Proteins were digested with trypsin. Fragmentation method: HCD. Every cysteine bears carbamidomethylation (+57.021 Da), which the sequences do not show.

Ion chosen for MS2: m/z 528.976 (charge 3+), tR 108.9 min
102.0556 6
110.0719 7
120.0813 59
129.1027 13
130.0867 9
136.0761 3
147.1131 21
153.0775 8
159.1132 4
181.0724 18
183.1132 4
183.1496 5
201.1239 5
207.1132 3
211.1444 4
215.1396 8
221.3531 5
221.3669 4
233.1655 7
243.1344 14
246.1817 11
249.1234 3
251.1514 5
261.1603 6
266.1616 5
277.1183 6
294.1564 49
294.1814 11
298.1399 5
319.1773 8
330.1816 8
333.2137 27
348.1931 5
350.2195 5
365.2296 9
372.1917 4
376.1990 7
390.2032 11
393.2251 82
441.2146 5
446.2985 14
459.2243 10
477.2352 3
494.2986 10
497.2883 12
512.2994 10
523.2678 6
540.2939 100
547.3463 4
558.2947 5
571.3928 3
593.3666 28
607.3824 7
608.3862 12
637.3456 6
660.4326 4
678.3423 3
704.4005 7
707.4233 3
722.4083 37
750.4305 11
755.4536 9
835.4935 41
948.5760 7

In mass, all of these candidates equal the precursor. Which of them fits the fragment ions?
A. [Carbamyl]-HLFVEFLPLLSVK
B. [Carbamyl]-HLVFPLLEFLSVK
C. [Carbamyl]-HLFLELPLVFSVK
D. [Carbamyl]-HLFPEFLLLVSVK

B fits best. How many b and y ions match? 7 for A, 15 for B, 5 for C and 5 for D.

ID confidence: very high, 99%
Fragment assignments: 540.2939 (b4+), 393.2251 (b3+), 120.0813 (imm. F), 294.1564 (b2+), 835.4935 (y7+), 722.4083 (y6+), 593.3666 (y5+), 333.2137 (y3+), 147.1131 (y1+), 181.0724 (b1+), 243.1344 (int(LE)), 446.2985 (y4+), 129.1027 (y1-H2O+), 390.2032 (int(LEF)), 750.4305 (b6+), 246.1817 (y2+), 512.2994 (a4+), 365.2296 (a3+), 130.0867 (y1-NH3+), 319.1773 (b5++), 330.1816 (int(FLS-H2O)), 215.1396 (y4-NH3++), 153.0775 (a1+), 704.4005 (y6-H2O+), 110.0719 (imm. H), 233.1655 (int(FL-CO)), 948.5760 (y8+), 102.0556 (imm. E), 277.1183 (int(EF)), 637.3456 (b5+), 261.1603 (int(FL)), 201.1239 (int(LS)), 348.1931 (int(FLS)), 183.1496 (int(PL-CO)), 266.1616 (a2+), 372.1917 (int(LEF-H2O)), 211.1444 (int(PL)), 183.1132 (int(LS-H2O)), 249.1234 (int(EF-CO)), 477.2352 (int(EFLS))